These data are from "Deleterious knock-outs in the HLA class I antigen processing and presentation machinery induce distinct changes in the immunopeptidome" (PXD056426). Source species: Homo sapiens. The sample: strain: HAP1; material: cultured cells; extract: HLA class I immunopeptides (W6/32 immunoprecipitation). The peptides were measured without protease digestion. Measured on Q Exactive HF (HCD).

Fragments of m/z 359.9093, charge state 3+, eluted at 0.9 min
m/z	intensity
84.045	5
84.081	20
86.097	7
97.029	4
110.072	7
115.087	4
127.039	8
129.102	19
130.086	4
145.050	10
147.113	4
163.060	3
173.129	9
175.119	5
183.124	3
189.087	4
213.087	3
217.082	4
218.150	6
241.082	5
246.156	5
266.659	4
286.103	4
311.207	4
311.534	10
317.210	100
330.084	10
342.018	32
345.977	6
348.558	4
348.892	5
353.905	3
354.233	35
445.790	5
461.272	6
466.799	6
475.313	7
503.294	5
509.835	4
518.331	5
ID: RVHRLLRK
Estimated confidence: tentative
Measured neutral mass: 1076.706 Da
Identified fragments: 84.081 [immonium K-NH3], 86.097 [immonium L/I], 110.072 [immonium H], 129.102 [y(1)-H2O], 130.086 [y(1)-NH3], 147.113 [y(1)], 266.659 [b(4)-NH3²⁺], 353.905 [precursor-H2O³⁺], 354.233 [precursor-NH3³⁺]